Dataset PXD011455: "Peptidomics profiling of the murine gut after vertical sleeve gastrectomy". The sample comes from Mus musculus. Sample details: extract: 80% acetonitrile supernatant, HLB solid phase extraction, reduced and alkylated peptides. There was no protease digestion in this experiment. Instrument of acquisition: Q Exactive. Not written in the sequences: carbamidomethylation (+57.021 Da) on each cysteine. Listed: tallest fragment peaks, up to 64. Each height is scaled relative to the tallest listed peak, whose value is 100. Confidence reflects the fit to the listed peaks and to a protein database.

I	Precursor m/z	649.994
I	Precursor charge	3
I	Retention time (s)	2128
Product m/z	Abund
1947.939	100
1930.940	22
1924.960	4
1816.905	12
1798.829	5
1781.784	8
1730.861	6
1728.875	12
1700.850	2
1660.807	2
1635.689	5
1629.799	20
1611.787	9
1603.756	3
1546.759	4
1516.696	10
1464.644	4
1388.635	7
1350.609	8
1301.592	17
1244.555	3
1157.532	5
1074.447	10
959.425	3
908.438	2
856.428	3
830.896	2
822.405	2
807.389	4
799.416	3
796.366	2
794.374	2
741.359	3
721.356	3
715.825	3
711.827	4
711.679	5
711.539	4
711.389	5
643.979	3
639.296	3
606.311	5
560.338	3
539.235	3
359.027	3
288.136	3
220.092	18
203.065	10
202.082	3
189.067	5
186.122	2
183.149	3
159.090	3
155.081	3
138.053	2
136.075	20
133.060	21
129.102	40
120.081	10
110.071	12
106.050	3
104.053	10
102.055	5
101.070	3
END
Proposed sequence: MGVNHEKYDNSLKIVSN [99%]
Elemental formula: C83H134N24O28S
Intensity explained: 61%
Backbone bonds with an ion: 13 of 16
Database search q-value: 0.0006
Observed mass: 1946.960 Da
Order not fixed by the main ion series: E6-K7, N10-L12
Marked peaks: 102.055 -> Imm-E, 104.053 -> Imm-M, 110.071 -> Imm-H, 133.060 -> y1, 136.075 -> Imm-Y, 189.067 -> b2, 202.082 -> y2-H2O, 203.065 -> y2-NH3, 220.092 -> y2, 288.136 -> b3, 539.235 -> b5, 560.338 -> y5, 606.311 -> y16+++, 643.979 -> precursor-H2O+++, 796.366 -> b7, 822.405 -> y14-NH3++, 830.896 -> y14++, 856.428 -> b15-NH3++, 908.438 -> b16++, 959.425 -> b8, 1074.447 -> b9, 1388.635 -> b12, 1516.696 -> b13, 1546.759 -> y13, 1611.787 -> b14-H2O, 1629.799 -> b14, 1660.807 -> y14, 1728.875 -> b15, 1816.905 -> y16, 1947.939 -> precursor